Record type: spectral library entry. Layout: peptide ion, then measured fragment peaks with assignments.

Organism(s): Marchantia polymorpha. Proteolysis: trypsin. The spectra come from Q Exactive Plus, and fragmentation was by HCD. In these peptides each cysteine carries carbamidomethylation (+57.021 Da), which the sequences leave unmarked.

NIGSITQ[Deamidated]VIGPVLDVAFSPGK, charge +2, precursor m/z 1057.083
120.080 6 Imm-F
129.101 6 y1-H2O
131.960 4
136.074 4
175.117 7
200.138 29 a2
204.133 6 y2
228.133 35 b2
240.133 7
285.152 8 b3
301.184 34 y3
330.165 5 internal TQ[Deamidated]V
353.214 6
354.174 30 b4-H2O
359.190 5 internal GSIT
372.184 20 b4
387.130 8
388.215 24 y4
425.234 6 internal PVLD
439.263 5
450.231 5
457.273 4
467.256 22 b5-H2O
468.249 6 b5-NH3
482.256 6
486.197 5
535.280 11 y5
551.280 7
568.304 5 b6-H2O
569.293 12 b6-NH3
586.315 6 b6
587.298 7
606.321 14 y6
679.329 5
680.318 8
682.375 5
683.327 5
697.351 10 b7-H2O
698.330 9 b7-NH3
705.385 12 y7
710.363 5
715.356 9 b7
779.392 10
796.411 14 b8-H2O
797.398 14 b8-NH3
814.428 17 b8
815.420 6
820.407 9 y8
886.463 10
909.497 5 b9-H2O
927.502 8 b9
933.483 8 y9
984.522 4 b10
1129.618 45 y11
1148.533 6
1186.636 100 y12
1299.721 65 y13
1301.704 7
1398.792 24 y14
1399.775 14
1527.827 14 y15
1528.801 7
1628.880 31 y16
1741.925 7
ID confidence: 99%